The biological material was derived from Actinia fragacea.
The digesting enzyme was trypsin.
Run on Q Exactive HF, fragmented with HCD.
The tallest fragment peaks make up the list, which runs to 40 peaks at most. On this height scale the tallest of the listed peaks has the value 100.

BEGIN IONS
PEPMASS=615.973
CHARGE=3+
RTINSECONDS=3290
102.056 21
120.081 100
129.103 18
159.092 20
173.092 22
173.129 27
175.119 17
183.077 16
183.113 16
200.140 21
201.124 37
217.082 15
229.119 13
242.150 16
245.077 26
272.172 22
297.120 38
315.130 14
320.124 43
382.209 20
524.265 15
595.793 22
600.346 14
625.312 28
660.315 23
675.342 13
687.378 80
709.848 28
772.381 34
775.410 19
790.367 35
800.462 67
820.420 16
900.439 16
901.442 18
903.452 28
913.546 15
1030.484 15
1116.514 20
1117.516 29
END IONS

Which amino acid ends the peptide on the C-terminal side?
Arginine, R.

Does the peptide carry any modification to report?
None to report.

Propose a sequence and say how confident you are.
1. EANIVETWIDEKENR, 99%

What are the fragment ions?
a1 (102.056), immonium W (159.092), a2 (173.092), y1 (175.119), b2-H2O (183.077), b3-H2O (297.120), b3 (315.130), y9 2+ (595.793), y10 2+ (660.315), y5 (675.342), y11 2+ (709.848), y6 (790.367), y7 (903.452)

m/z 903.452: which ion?
You are looking at y7 at m/z 903.452, which corresponds to the last 7 residues (IDEKENR), charge 1+.

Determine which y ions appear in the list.
y1, y5, y6, y7, y9, y10 and y11.

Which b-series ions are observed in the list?
b3.

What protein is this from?
Spectrin beta chain (LOC116290061, A0A6P8HCV3, Actinia tenebrosa), residues 895 to 909.